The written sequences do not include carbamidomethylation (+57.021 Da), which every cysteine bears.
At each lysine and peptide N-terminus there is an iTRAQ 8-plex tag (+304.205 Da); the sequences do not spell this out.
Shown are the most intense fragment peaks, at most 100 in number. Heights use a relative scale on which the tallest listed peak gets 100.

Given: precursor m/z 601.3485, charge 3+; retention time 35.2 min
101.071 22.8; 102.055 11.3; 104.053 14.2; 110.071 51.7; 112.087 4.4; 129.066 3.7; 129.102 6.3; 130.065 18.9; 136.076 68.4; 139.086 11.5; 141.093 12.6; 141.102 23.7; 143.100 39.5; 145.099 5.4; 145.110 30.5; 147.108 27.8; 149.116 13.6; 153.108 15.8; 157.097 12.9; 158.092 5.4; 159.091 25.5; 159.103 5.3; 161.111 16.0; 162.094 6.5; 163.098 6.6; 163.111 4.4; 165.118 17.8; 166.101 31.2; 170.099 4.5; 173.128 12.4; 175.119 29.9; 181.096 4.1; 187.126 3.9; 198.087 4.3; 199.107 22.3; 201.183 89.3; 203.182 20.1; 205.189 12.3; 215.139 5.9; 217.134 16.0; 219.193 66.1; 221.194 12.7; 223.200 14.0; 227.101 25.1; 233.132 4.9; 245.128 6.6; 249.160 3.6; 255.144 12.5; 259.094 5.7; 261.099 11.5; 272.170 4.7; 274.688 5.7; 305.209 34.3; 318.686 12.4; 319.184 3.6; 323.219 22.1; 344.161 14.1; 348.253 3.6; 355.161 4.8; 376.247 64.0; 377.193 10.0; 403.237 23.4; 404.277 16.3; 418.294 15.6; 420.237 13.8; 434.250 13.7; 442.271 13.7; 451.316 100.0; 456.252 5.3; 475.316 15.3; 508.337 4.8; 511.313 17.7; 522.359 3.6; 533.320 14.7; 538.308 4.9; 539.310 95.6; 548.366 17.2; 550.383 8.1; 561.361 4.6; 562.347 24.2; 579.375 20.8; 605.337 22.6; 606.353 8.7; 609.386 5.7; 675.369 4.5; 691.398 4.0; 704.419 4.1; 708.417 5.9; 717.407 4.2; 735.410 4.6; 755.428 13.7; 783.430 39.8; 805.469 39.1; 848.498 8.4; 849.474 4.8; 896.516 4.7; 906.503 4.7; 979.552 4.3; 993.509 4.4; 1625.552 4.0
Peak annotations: 451.316 (y1); 539.310 (b2); 136.076 (imm(Y)); 376.247 (b1); 783.430 (b4); 805.469 (y4); 305.209 (cleaved tag); 562.347 (y2-NH3); 403.237 (y4(2+)); 101.071 (imm(Q)); 579.375 (y2); 511.313 (a2); 102.055 (imm(E)); 708.417 (y3); 355.161 (internal PEQ); 906.503 (y5); 896.516 (b5); 561.361 (y2-H2O); 979.552 (b6-H2O); 691.398 (y3-NH3); 348.253 (a1)
Sequence: AYPFLTPEQK
Probability correct: 99%
PTMs: only the fixed ones
Monoisotopic mass: 1801.0235 Da
Bond coverage: 8 of 9
Organism: Ctenopharyngodon idella
Observed mass: 1801.024 Da
Peptide ends: one end was not made by the enzyme
Residues the ladder does not order: P3-F4

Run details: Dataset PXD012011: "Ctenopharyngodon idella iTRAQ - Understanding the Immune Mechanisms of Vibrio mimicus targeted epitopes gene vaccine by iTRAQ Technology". Organism of origin: Ctenopharyngodon idella. Proteolysis: trypsin. The instrument was Q Exactive.